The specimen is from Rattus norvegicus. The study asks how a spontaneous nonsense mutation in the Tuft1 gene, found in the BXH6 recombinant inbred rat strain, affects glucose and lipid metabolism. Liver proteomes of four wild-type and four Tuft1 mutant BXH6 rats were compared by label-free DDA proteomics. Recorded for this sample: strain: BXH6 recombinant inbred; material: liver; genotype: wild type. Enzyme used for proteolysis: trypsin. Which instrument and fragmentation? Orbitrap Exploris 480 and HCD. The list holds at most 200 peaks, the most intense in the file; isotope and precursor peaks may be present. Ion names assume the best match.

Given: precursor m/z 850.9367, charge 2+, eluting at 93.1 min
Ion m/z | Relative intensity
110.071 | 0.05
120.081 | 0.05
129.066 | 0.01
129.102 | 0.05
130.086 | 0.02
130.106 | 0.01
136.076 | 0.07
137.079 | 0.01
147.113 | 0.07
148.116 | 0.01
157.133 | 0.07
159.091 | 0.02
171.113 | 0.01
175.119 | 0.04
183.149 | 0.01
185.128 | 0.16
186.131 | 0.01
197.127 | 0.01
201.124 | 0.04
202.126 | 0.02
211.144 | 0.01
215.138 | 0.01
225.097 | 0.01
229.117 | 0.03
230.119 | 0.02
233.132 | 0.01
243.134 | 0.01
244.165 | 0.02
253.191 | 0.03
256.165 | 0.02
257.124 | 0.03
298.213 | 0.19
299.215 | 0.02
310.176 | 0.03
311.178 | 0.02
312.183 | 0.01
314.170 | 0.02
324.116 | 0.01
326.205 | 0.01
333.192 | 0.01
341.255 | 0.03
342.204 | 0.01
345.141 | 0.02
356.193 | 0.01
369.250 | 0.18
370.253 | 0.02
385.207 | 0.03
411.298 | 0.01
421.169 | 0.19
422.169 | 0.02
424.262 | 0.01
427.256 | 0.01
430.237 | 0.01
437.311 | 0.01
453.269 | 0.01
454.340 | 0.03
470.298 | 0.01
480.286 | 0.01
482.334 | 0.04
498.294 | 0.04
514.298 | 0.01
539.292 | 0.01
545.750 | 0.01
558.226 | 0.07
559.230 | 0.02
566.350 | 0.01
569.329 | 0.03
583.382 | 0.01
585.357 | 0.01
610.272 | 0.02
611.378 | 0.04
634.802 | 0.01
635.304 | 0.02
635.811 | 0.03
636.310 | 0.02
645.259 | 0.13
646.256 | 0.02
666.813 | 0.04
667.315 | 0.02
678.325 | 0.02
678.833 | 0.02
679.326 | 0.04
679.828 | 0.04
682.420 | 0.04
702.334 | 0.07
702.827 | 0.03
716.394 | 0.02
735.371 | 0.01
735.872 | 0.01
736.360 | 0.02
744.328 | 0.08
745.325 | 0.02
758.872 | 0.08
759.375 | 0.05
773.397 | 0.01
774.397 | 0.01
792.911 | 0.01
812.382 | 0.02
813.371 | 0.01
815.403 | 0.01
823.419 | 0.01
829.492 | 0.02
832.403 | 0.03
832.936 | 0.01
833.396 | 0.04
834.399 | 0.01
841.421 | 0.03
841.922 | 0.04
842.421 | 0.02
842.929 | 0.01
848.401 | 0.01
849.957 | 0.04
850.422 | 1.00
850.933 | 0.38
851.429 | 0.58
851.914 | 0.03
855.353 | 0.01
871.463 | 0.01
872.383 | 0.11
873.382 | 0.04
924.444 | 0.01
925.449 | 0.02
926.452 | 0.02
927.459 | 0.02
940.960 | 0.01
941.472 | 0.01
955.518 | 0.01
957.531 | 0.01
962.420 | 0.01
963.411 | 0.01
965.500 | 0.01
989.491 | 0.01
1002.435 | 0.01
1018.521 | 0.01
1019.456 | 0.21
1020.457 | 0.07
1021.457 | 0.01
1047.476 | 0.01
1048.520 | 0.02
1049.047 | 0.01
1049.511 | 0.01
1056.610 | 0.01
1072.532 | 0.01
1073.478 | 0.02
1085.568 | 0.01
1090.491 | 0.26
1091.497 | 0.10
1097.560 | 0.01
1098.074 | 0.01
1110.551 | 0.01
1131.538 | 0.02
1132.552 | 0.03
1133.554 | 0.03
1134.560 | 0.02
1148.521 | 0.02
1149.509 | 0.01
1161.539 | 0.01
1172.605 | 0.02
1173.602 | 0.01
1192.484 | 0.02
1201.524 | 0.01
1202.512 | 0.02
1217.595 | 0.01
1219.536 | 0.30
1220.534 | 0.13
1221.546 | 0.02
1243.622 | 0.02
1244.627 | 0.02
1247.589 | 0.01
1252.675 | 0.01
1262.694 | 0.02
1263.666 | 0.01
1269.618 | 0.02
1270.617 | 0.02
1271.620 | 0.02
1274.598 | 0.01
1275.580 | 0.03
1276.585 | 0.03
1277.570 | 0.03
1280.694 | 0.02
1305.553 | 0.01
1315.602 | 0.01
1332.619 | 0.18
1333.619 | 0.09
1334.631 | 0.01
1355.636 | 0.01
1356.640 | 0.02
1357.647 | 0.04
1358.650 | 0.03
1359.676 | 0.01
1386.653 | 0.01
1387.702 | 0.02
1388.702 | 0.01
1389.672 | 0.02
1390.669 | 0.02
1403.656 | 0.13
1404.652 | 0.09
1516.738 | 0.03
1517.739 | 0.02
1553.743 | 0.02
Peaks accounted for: 110.071 imm H; 120.081 imm F; 157.133 a2; 175.119 y1; 185.128 b2; 186.131 b2 13C; 215.138 internal LE-CO; 225.097 internal SH; 243.134 internal LE; 298.213 b3; 299.215 b3 13C; 314.170 internal ALE; 324.116 y2; 341.255 a4; 369.250 b4; 370.253 b4 13C; 385.207 internal ALEA; 411.298 internal LLAL; 421.169 y3; 422.169 y3 13C; 427.256 internal LALE; 454.340 a5; 482.334 b5; 545.750 y9^2+; 558.226 y4; 559.230 y4 13C; 583.382 a6; 610.272 y10^2+; 611.378 b6; 645.259 y5; 646.256 y5 13C; 666.813 y11^2+; 667.315 y11^2+ 13C; 682.420 b7; 702.334 y12^2+; 744.328 y6; 745.325 y6 13C; 758.872 y13^2+; 759.375 y13^2+ 13C; 841.922 p-H2O^2+; 842.421 p-H2O^2+ 13C; 842.929 p-H2O^2+ 13C2; 850.933 p^2+; 851.429 p^2+ 13C; 855.353 y7-NH3; 872.383 y7; 873.382 y7 13C; 1002.435 y8-NH3; 1019.456 y8; 1020.457 y8 13C; 1021.457 y8 13C2; 1056.610 b10; 1090.491 y9; 1091.497 y9 13C; 1201.524 y10-H2O; 1202.512 y10-NH3; 1219.536 y10; 1220.534 y10 13C; 1221.546 y10 13C2; 1262.694 b12-H2O; 1263.666 b12-NH3; 1280.694 b12; 1315.602 y11-NH3; 1332.619 y11; 1333.619 y11 13C; 1334.631 y11 13C2; 1403.656 y12; 1404.652 y12 13C; 1516.738 y13; 1517.739 y13 13C
Interpretation: ALLALEAFQVSHPC(mmts)R
Reliability: very high, 99%
Not ruled out: nothing close
Calculated mass: 1699.8538 Da
Mass error: +3.0 ppm
Organism: Rattus norvegicus
Neutral mass: 1699.859 Da